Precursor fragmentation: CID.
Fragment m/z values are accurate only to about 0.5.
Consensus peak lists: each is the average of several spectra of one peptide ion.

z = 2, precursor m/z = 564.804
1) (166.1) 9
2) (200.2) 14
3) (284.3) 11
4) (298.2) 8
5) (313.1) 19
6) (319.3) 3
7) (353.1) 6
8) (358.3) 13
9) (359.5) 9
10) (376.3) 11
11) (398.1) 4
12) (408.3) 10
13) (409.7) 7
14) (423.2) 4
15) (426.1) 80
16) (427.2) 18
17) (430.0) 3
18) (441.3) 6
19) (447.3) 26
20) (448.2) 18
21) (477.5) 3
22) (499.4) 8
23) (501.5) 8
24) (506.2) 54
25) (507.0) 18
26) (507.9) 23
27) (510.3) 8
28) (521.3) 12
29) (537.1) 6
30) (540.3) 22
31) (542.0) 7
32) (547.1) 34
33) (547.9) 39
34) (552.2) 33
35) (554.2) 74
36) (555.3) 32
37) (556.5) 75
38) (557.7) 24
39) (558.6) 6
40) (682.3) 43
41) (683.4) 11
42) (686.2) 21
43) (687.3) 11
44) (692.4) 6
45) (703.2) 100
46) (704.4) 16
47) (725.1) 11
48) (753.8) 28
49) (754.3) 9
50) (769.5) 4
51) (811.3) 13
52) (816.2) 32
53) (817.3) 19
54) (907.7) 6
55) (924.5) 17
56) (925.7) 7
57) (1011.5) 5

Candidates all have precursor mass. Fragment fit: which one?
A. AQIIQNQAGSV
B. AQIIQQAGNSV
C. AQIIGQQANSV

B - AQIIQQAGNSV.

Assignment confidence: 99%
Peak assignments: 200.2 b(2), 313.1 b(3), 319.3 y(3), 376.3 y(4), 398.1 a(4), 408.3 b(4)-H2O, 426.1 b(4), 427.2 b(4) 13C, 430.0 y(5)-NH3, 447.3 y(5), 537.1 b(5)-NH3, 554.2 b(5), 555.3 b(5) 13C, 682.3 b(6), 683.4 b(6) 13C, 686.2 y(7)-NH3, 687.3 y(7)-NH3 13C, 703.2 y(7), 816.2 y(8), 817.3 y(8) 13C, 924.5 b(9), 1011.5 b(10)